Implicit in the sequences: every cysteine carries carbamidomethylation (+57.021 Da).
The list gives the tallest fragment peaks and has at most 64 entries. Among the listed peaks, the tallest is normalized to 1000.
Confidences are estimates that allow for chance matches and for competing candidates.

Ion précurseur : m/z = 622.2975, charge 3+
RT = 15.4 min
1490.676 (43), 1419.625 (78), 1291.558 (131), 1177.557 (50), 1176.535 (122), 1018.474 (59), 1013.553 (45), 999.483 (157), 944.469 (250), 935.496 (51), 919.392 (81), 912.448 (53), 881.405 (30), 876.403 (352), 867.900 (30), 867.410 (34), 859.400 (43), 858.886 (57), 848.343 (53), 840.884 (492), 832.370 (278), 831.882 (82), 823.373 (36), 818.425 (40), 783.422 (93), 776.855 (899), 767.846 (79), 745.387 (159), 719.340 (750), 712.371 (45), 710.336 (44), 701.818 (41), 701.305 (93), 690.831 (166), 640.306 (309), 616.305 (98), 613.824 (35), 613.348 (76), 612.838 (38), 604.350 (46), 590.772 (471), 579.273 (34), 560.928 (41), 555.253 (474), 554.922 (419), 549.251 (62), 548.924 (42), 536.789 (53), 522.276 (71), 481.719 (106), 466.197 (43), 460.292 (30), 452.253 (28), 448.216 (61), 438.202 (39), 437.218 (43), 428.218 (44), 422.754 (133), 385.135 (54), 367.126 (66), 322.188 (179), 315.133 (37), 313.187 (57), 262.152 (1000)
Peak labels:
262.152 y2+
313.187 b3+
315.133 AQD internal
428.218 b4+
448.216 y4+
481.719 y9++
555.253 y10++
560.928 y16+++
590.772 y11++
640.306 y12++
690.831 y13++
710.336 y14-H2O++
719.340 y6+
767.846 y15-H2O++
776.855 y15++
831.882 y16-H2O++
832.370 y16-NH3++
840.884 y16++
876.403 y17++
999.483 b11-H2O+
Possible peptides: {"LAQDGTVAFGGERDADSR": "high"}
Formula: C76H121N25O30 | Calculated mass: 1863.8711 Da | Mass error: -0.2 ppm | Matched intensity: 64% | Bonds covered: 12 of 17 | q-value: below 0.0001 | Source protein: Aldehyde dehydrogenase (MXAN_6986, Q1CWX3) | Species: Myxococcus xanthus | Neutral mass: 1863.871 Da | Order not shown by the fragments: G10-E12, R13-D14, A15-D16, S17-R18

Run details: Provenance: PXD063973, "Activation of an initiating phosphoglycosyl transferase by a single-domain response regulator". Material from Myxococcus xanthus DK 1622 was analysed. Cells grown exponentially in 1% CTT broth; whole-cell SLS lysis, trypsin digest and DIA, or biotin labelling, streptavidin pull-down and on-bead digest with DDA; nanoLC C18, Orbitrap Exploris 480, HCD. Experimental condition: strain: DK1622 background; material: cells. Proteins were proteolysed with trypsin. Spectra were recorded on Orbitrap Exploris 480 using HCD fragmentation.